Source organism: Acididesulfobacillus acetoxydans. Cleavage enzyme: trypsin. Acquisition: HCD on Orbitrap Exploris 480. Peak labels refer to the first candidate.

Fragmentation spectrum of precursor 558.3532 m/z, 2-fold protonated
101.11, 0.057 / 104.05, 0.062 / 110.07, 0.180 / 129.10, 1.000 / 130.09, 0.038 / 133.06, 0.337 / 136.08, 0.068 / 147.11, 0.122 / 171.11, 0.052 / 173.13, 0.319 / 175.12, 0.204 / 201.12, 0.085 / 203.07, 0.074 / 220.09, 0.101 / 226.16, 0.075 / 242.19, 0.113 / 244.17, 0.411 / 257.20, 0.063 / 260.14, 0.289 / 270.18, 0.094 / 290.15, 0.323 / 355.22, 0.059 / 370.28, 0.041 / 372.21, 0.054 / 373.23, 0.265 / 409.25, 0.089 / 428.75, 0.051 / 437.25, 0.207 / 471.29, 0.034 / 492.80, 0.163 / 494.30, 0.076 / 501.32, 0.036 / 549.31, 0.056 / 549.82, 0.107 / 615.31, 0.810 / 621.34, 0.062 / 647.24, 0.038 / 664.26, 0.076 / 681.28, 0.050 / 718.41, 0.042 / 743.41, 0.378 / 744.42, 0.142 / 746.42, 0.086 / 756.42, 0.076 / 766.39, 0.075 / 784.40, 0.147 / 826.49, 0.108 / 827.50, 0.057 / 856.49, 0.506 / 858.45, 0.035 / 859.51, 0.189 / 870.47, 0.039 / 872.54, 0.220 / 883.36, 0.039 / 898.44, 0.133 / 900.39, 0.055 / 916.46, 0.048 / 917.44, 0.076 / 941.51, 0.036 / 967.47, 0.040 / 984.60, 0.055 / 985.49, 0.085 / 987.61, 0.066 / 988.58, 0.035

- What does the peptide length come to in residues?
  A total of 10 residues.

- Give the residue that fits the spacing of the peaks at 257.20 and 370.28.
  The match is leucine or isoleucine (L/I): gap 113.08, residue mass 113.08.

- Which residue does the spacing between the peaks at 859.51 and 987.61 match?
  The residue matching the gap of 128.10 is lysine (K), residue mass 128.09.

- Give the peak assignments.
  147.11,y1
244.17,y2
746.42,y7
859.51,y8
987.61,y9
494.30,y9 2+
257.20,b2
370.28,b3
872.54,b8
129.10,y1-H2O
130.09,y1-NH3
226.16,y2-H2O
101.11,a1

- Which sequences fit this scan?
  * KKLFQAGVPK: 99%
Likely co-fragmented peptide: MKIKPLDDR/2 at m/z 558.32, with y1 175.12, b2 260.14, y2 290.15, b3 373.23, b4 501.32, y5 615.31, y6 743.41, b7 826.49, y7 856.49